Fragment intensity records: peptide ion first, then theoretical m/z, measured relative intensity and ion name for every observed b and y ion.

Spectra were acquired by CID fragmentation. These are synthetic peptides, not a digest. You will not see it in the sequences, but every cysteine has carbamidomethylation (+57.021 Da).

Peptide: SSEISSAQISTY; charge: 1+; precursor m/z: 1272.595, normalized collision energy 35
417.198 / 1.8 (b4)
483.245 / 1.5 (y4)
504.230 / 2.6 (b5)
591.262 / 2.1 (b6)
611.304 / 8.8 (y5)
662.299 / 6.1 (b7)
682.341 / 2.8 (y6)
769.373 / 2.3 (y7)
790.358 / 27.5 (b8)
856.405 / 6.8 (y8)
903.442 / 100.0 (b9)
969.489 / 4.7 (y9)
990.474 / 17.9 (b10)
1091.521 / 23.1 (b11)
1098.531 / 2.2 (y10)

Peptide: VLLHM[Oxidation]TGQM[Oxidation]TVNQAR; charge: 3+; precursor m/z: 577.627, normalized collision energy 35
175.119 / 1.8 (y1)
213.160 / 8.7 (b2)
232.155 / 0.1 (b4^2)
244.632 / 0.2 (y4^2)
246.156 / 5.5 (y2)
294.167 / 1.7 (y5^2)
326.244 / 1.2 (b3)
344.690 / 1.9 (y6^2)
356.197 / 1.3 (b6^2)
374.215 / 8.0 (y3)
384.707 / 1.0 (b7^2)
418.208 / 19.5 (y7^2)
448.737 / 20.8 (b8^2)
463.303 / 6.0 (b4)
482.237 / 8.3 (y8^2)
488.258 / 100.0 (y4)
510.748 / 10.7 (y9^2)
522.254 / 45.0 (b9^2)
561.272 / 4.0 (y10^2)
587.326 / 27.4 (y5)
610.338 / 2.7 (b5)
622.312 / 32.5 (b11^2)
634.790 / 1.5 (y11^2)
679.334 / 8.3 (b12^2)
688.374 / 43.3 (y6)
703.319 / 6.9 (y12^2)
711.386 / 9.4 (b6)
743.363 / 14.0 (b13^2)
759.861 / 51.8 (y13^2)
768.407 / 12.2 (b7)
778.882 / 12.7 (b14^2)
816.403 / 1.3 (y14^2)
835.409 / 16.9 (y7)
896.466 / 26.7 (b8)
963.468 / 0.7 (y8)
1020.489 / 0.1 (y9)
1043.501 / 2.4 (b9)
1144.549 / 0.8 (b10)
1243.617 / 0.7 (b11)
1268.572 / 0.2 (y11)

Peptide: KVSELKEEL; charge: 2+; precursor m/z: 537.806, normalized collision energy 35
228.171 / 11.0 (b2)
261.145 / 4.2 (y2)
279.168 / 1.4 (b5^2)
315.203 / 2.2 (b3)
316.187 / 1.1 (y5^2)
343.216 / 0.4 (b6^2)
390.187 / 9.0 (y3)
407.737 / 7.3 (b7^2)
424.224 / 1.7 (y7^2)
444.245 / 10.2 (b4)
472.258 / 39.3 (b8^2)
473.758 / 2.0 (y8^2)
518.282 / 18.0 (y4)
557.329 / 20.4 (b5)
631.366 / 25.1 (y5)
685.424 / 21.0 (b6)
760.409 / 6.6 (y6)
814.467 / 16.7 (b7)
847.441 / 100.0 (y7)
943.509 / 3.7 (b8)
946.509 / 52.7 (y8)

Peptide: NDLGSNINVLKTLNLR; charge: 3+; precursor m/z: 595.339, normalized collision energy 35
175.119 / 0.4 (y1)
230.077 / 12.2 (b2)
258.169 / 0.1 (y4^2)
288.203 / 1.4 (y2)
343.161 / 24.4 (b3)
372.740 / 0.8 (y6^2)
400.183 / 3.4 (b4)
402.246 / 2.8 (y3)
429.282 / 1.9 (y7^2)
478.816 / 1.3 (y8^2)
487.215 / 2.2 (b5)
515.330 / 0.6 (y4)
535.838 / 5.8 (y9^2)
584.820 / 2.8 (b11^2)
592.380 / 0.1 (y10^2)
601.258 / 0.4 (b6)
616.378 / 3.4 (y5)
635.344 / 0.8 (b12^2)
649.401 / 9.0 (y11^2)
691.886 / 0.6 (b13^2)
692.917 / 21.0 (y12^2)
714.342 / 1.3 (b7)
721.428 / 100.0 (y13^2)
744.473 / 0.6 (y6)
748.907 / 4.8 (b14^2)
777.970 / 50.4 (y14^2)
805.449 / 1.6 (b15^2)
828.385 / 0.5 (b8)
835.483 / 4.1 (y15^2)
857.557 / 0.6 (y7)
927.453 / 0.8 (b9)
956.625 / 0.1 (y8)
1040.537 / 0.7 (b10)
1070.668 / 0.1 (y9)
1168.632 / 0.1 (b11)

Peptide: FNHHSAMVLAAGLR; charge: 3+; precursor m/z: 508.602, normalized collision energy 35
173.116 / 0.1 (y3^2)
175.119 / 1.5 (y1)
200.092 / 0.1 (b3^2)
244.153 / 1.2 (y5^2)
262.119 / 1.1 (b2)
288.203 / 2.7 (y2)
300.695 / 8.7 (y6^2)
312.138 / 0.9 (b5^2)
345.224 / 35.0 (y3)
347.656 / 5.5 (b6^2)
350.229 / 2.4 (y7^2)
399.178 / 1.7 (b3)
413.177 / 21.1 (b7^2)
416.262 / 53.6 (y4)
451.268 / 0.3 (y9^2)
462.711 / 100.0 (b8^2)
487.299 / 81.9 (y5)
494.784 / 0.8 (y10^2)
519.253 / 68.7 (b9^2)
536.236 / 1.1 (b4)
554.771 / 55.6 (b10^2)
590.290 / 56.2 (b11^2)
600.383 / 44.6 (y6)
618.801 / 6.5 (b12^2)
623.268 / 0.8 (b5)
631.843 / 5.9 (y12^2)
675.343 / 1.8 (b13^2)
688.864 / 0.7 (y13^2)
694.306 / 3.2 (b6)
699.451 / 9.9 (y7)
825.346 / 6.6 (b7)
830.492 / 4.4 (y8)
901.529 / 0.3 (y9)
924.414 / 12.7 (b8)
988.561 / 0.1 (y10)
1037.499 / 1.2 (b9)
1108.536 / 0.2 (b10)

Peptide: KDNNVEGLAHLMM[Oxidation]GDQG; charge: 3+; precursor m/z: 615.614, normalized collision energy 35
179.590 / 0.1 (b3^2)
204.098 / 3.0 (y2)
244.129 / 1.4 (b2)
286.145 / 2.4 (b5^2)
319.125 / 1.0 (y3)
350.667 / 1.3 (b6^2)
358.172 / 2.4 (b3)
376.146 / 3.6 (y4)
379.177 / 1.1 (b7^2)
435.719 / 3.6 (b8^2)
452.686 / 1.3 (y8^2)
471.238 / 3.6 (b9^2)
472.215 / 2.2 (b4)
488.205 / 4.3 (y9^2)
523.182 / 10.7 (y5)
539.767 / 3.6 (b10^2)
544.747 / 2.3 (y10^2)
571.283 / 5.0 (b5)
573.258 / 3.1 (y11^2)
596.309 / 11.9 (b11^2)
654.222 / 1.7 (y6)
661.830 / 39.6 (b12^2)
687.313 / 1.3 (y13^2)
700.326 / 3.5 (b6)
735.347 / 59.5 (b13^2)
744.334 / 2.7 (y14^2)
757.348 / 5.7 (b7)
763.858 / 21.8 (b14^2)
767.306 / 2.0 (y7)
801.356 / 3.2 (y15^2)
821.372 / 100.0 (b15^2)
858.869 / 3.7 (y16^2)
870.432 / 1.9 (b8)
885.401 / 2.8 (b16^2)
904.365 / 0.7 (y8)
941.469 / 1.4 (b9)
975.402 / 0.8 (y9)
1078.528 / 0.1 (b10)
1088.486 / 0.2 (y10)
1145.508 / 0.1 (y11)
1191.612 / 0.1 (b11)
1274.550 / 0.1 (y12)
1322.652 / 0.1 (b12)
1373.619 / 0.1 (y13)
1487.662 / 0.1 (y14)

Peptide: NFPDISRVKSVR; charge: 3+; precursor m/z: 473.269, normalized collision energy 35
175.119 / 1.4 (y1)
181.113 / 0.1 (y3^2)
245.161 / 0.2 (y4^2)
262.119 / 5.2 (b2)
274.187 / 0.1 (y2)
294.695 / 0.1 (y5^2)
359.171 / 0.2 (b3)
361.219 / 0.5 (y3)
372.746 / 0.4 (y6^2)
415.711 / 0.1 (b7^2)
416.262 / 0.8 (y7^2)
465.246 / 1.1 (b8^2)
474.198 / 0.1 (b4)
489.314 / 0.3 (y4)
529.293 / 0.4 (b9^2)
530.317 / 1.4 (y9^2)
572.809 / 0.1 (b10^2)
578.844 / 100.0 (y10^2)
587.282 / 1.1 (b5)
588.383 / 0.8 (y5)
622.343 / 0.1 (b11^2)
652.378 / 1.6 (y11^2)
674.314 / 0.1 (b6)
744.484 / 0.1 (y6)
830.416 / 0.1 (b7)
831.516 / 0.1 (y7)
929.484 / 0.1 (b8)
1057.579 / 0.1 (b9)

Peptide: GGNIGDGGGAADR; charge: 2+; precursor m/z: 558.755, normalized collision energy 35
175.119 / 4.0 (y1)
229.093 / 16.1 (b3)
290.146 / 3.8 (y2)
302.146 / 4.2 (y7^2)
342.177 / 16.2 (b4)
361.183 / 6.4 (y3)
388.170 / 1.6 (y9^2)
399.199 / 4.8 (b5)
432.220 / 4.3 (y4)
444.712 / 6.5 (y10^2)
489.242 / 7.6 (y5)
501.734 / 14.3 (y11^2)
514.226 / 10.4 (b6)
546.263 / 10.7 (y6)
571.247 / 1.2 (b7)
603.284 / 27.7 (y7)
628.269 / 3.4 (b8)
685.290 / 2.5 (b9)
718.311 / 22.2 (y8)
756.327 / 3.2 (b10)
775.333 / 100.0 (y9)
827.364 / 2.0 (b11)
888.417 / 5.6 (y10)
942.391 / 4.5 (b12)

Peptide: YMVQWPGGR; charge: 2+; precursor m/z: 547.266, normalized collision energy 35
175.119 / 1.6 (y1)
193.611 / 0.6 (y4^2)
232.140 / 1.2 (y2)
286.651 / 0.3 (y5^2)
289.162 / 4.1 (y3)
295.111 / 55.4 (b2)
350.680 / 2.7 (y6^2)
386.215 / 99.3 (y4)
394.180 / 23.7 (b3)
400.214 / 25.1 (y7^2)
465.734 / 3.1 (y8^2)
522.238 / 27.5 (b4)
572.294 / 93.8 (y5)
700.353 / 73.3 (y6)
708.317 / 51.5 (b5)
799.421 / 100.0 (y7)
805.370 / 3.5 (b6)
862.392 / 1.7 (b7)
919.413 / 0.9 (b8)
930.461 / 2.9 (y8)

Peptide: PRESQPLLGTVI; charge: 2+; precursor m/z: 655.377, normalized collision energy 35
231.170 / 6.5 (y2)
254.161 / 5.0 (b2)
332.218 / 1.3 (y3)
348.177 / 1.8 (b6^2)
383.204 / 2.4 (b3)
389.239 / 5.7 (y4)
404.719 / 5.2 (b7^2)
461.261 / 20.2 (b8^2)
470.236 / 4.5 (b4)
489.772 / 11.5 (b9^2)
502.324 / 9.0 (y5)
540.296 / 55.3 (b10^2)
589.830 / 100.0 (b11^2)
598.294 / 64.9 (b5)
615.408 / 1.3 (y6)
695.347 / 2.4 (b6)
712.460 / 38.4 (y7)
808.431 / 35.1 (b7)
840.519 / 1.1 (y8)
921.515 / 62.1 (b8)
927.551 / 0.7 (y9)
978.537 / 10.5 (b9)
1056.594 / 0.7 (y10)
1079.584 / 17.0 (b10)
1178.653 / 2.2 (b11)
1212.695 / 0.2 (y11)

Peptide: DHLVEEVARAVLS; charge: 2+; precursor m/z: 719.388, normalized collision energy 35
219.134 / 1.7 (y2)
253.093 / 6.6 (b2)
318.202 / 0.7 (y3)
358.227 / 0.5 (y7^2)
362.169 / 0.2 (b6^2)
366.177 / 11.3 (b3)
389.239 / 1.5 (y4)
447.222 / 0.9 (b8^2)
465.246 / 5.8 (b4)
487.269 / 0.7 (y9^2)
525.272 / 8.2 (b9^2)
545.341 / 7.7 (y5)
560.791 / 79.0 (b10^2)
593.346 / 1.9 (y11^2)
594.288 / 4.5 (b5)
610.325 / 49.3 (b11^2)
616.378 / 7.3 (y6)
661.875 / 6.1 (y12^2)
666.867 / 100.0 (b12^2)
715.446 / 0.1 (y7)
723.331 / 1.0 (b6)
822.399 / 5.1 (b7)
844.489 / 5.9 (y8)
893.436 / 6.6 (b8)
973.531 / 12.5 (y9)
1049.537 / 5.3 (b9)
1072.600 / 9.9 (y10)
1120.575 / 6.7 (b10)
1185.684 / 5.7 (y11)
1219.643 / 12.6 (b11)
1322.743 / 0.1 (y12)
1332.727 / 0.2 (b12)

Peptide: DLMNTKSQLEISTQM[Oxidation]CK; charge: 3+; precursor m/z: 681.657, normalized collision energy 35
227.593 / 0.3 (y3^2)
229.118 / 6.5 (b2)
291.622 / 0.3 (y4^2)
307.143 / 8.2 (y2)
342.146 / 2.0 (y5^2)
360.159 / 3.6 (b3)
385.662 / 9.0 (y6^2)
395.692 / 1.8 (b7^2)
442.204 / 17.3 (y7^2)
454.179 / 32.7 (y3)
474.202 / 3.8 (b4)
506.726 / 7.3 (y8^2)
516.263 / 9.3 (b9^2)
563.268 / 10.4 (y9^2)
575.249 / 8.7 (b5)
580.784 / 65.4 (b10^2)
582.237 / 44.4 (y4)
627.297 / 3.8 (y10^2)
637.326 / 100.0 (b11^2)
683.285 / 0.3 (y5)
703.344 / 6.9 (b6)
731.366 / 6.0 (b13^2)
770.317 / 91.3 (y6)
785.384 / 5.9 (y13^2)
790.376 / 2.4 (b7)
795.396 / 20.2 (b14^2)
842.406 / 32.5 (y14^2)
868.913 / 8.6 (b15^2)
883.401 / 35.6 (y7)
907.926 / 48.1 (y15^2)
918.435 / 8.7 (b8)
948.929 / 14.5 (b16^2)
964.468 / 1.9 (y16^2)
1012.444 / 9.5 (y8)
1031.519 / 9.3 (b9)
1125.528 / 2.2 (y9)
1160.562 / 20.1 (b10)
1273.646 / 8.4 (b11)
1360.678 / 0.6 (b12)

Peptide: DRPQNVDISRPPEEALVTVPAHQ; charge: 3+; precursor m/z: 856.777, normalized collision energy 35
249.127 / 4.1 (b4^2)
272.135 / 2.3 (b2)
276.150 / 0.4 (y5^2)
284.135 / 19.8 (y2)
306.148 / 13.3 (b5^2)
355.172 / 2.5 (y3)
369.188 / 0.5 (b3)
452.225 / 100.0 (y4)
468.269 / 0.2 (y9^2)
469.738 / 0.6 (b8^2)
497.247 / 1.5 (b4)
513.254 / 0.3 (b9^2)
551.294 / 9.4 (y5)
591.305 / 27.5 (b10^2)
597.312 / 2.1 (y11^2)
611.290 / 2.4 (b5)
639.831 / 2.8 (b11^2)
652.341 / 12.6 (y6)
694.364 / 7.5 (y13^2)
710.358 / 10.8 (b6)
751.410 / 6.3 (y7)
752.879 / 16.5 (b13^2)
772.415 / 3.0 (y14^2)
815.931 / 5.7 (y15^2)
817.400 / 45.9 (b14^2)
825.385 / 88.5 (b7)
864.494 / 3.6 (y8)
872.473 / 56.7 (y16^2)
909.461 / 30.0 (b16^2)
935.531 / 7.0 (y9)
938.469 / 4.4 (b8)
958.995 / 57.4 (b17^2)
979.521 / 6.3 (y18^2)
1009.519 / 93.4 (b18^2)
1025.501 / 1.2 (b9)
1064.573 / 8.0 (y10)
1107.579 / 9.8 (b20^2)
1181.602 / 4.8 (b10)
1193.616 / 1.4 (y11)
1278.655 / 0.8 (b11)
1290.669 / 1.0 (y12)
1375.708 / 0.3 (b12)
1387.722 / 9.4 (y13)
1504.750 / 0.3 (b13)
1543.823 / 0.3 (y14)
1630.855 / 0.1 (y15)
1633.793 / 0.1 (b14)
1743.939 / 1.1 (y16)

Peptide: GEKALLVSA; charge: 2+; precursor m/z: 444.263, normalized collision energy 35
177.087 / 43.6 (y2)
187.071 / 7.9 (b2)
193.605 / 0.1 (b4^2)
250.147 / 0.1 (b5^2)
276.155 / 15.5 (y3)
306.689 / 0.1 (b6^2)
315.166 / 2.4 (b3)
356.224 / 5.2 (b7^2)
386.203 / 10.7 (b4)
389.239 / 21.5 (y4)
399.740 / 50.3 (b8^2)
415.753 / 0.6 (y8^2)
499.287 / 27.1 (b5)
502.324 / 3.5 (y5)
573.361 / 4.8 (y6)
612.372 / 27.8 (b6)
701.456 / 7.9 (y7)
711.440 / 100.0 (b7)
798.472 / 7.3 (b8)